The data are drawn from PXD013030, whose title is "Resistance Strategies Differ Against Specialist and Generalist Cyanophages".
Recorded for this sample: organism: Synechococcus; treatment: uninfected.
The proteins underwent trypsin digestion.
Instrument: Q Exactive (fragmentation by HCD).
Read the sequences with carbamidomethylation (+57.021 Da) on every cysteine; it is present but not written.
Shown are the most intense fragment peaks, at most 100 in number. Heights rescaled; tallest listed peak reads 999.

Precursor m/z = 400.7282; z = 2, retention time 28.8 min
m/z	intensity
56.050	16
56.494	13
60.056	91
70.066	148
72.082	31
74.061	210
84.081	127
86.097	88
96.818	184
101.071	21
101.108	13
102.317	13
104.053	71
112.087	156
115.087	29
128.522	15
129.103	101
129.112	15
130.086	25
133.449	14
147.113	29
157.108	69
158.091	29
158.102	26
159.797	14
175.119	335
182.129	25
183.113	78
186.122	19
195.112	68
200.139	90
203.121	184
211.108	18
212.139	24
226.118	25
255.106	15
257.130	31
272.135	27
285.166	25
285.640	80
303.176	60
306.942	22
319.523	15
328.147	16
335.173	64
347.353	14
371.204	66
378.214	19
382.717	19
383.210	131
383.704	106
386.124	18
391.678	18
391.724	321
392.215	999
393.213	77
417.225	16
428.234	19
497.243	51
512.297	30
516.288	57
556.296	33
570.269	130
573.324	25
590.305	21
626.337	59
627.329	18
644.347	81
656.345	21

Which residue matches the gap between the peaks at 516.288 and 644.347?
Difference 128.059, in line with glutamine (Q) (residue mass 128.059).

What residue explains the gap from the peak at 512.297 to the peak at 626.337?
It works out to 114.040, which fits asparagine (N) (residue mass 114.043).

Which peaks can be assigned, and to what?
{"392.215": "parent-NH3++", "175.119": "y1", "391.724": "parent-H2O++", "112.087": "immonium R-NH3", "644.347": "y6", "157.108": "y1-H2O", "626.337": "b6", "516.288": "y5", "72.082": "immonium V", "512.297": "b5", "158.091": "y1-NH3", "272.135": "y2-NH3", "285.166": "b2", "101.071": "immonium Q", "129.112": "a1"}

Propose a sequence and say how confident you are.
RQVGANR
Est. probability: 98%

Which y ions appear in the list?
y1, y5 and y6.